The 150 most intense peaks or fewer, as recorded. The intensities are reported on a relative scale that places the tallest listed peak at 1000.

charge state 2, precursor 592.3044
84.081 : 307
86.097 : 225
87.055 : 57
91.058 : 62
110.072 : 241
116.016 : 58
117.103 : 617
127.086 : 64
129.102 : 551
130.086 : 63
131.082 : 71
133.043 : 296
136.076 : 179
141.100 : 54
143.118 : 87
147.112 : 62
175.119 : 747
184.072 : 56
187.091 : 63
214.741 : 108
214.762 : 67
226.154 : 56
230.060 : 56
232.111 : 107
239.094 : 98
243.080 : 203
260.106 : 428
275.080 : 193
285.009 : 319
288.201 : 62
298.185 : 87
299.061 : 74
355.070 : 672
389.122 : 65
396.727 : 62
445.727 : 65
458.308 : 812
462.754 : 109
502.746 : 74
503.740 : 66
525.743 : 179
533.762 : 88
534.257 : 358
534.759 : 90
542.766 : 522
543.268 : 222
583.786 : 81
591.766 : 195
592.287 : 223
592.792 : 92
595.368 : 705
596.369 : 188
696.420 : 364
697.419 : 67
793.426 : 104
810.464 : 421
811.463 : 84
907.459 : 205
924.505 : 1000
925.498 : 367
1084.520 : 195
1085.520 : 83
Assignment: VC[+57.0215]NNTHGLIR (0.99)
Mods: carbamidomethylation on C2 | Theoretical neutral mass: 1182.5928 Da | Error: +1.2 ppm | Organism: Dreissena polymorpha
Annotation: 86.097 is immonium L/I, 87.055 is immonium N, 110.072 is immonium H, 133.043 is immonium C(cam), 175.119 is y1, 232.111 is a2, 260.106 is b2, 275.080 is C[+57.0215]N internal, 288.201 is y2, 298.185 is y5(2+), 389.122 is C[+57.0215]NN internal, 396.727 is y7-H2O(2+), 458.308 is y4, 462.754 is y8(2+), 533.762 is y9-H2O(2+), 534.257 is y9-NH3(2+), 534.759 is y9-NH3(2+) 13C, 542.766 is y9(2+), 543.268 is y9(2+) 13C, 583.786 is prec-NH3(2+), 595.368 is y5, 596.369 is y5 13C, 696.420 is y6, 697.419 is y6 13C, 793.426 is y7-NH3, 810.464 is y7, 811.463 is y7 13C, 907.459 is y8-NH3, 924.505 is y8, 1084.520 is y9, 1085.520 is y9 13C

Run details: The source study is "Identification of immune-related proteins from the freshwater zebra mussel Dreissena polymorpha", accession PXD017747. This sample is of Dreissena polymorpha origin. The peptides come from proteins digested with trypsin. Measurements were performed with Q Exactive HF as the instrument.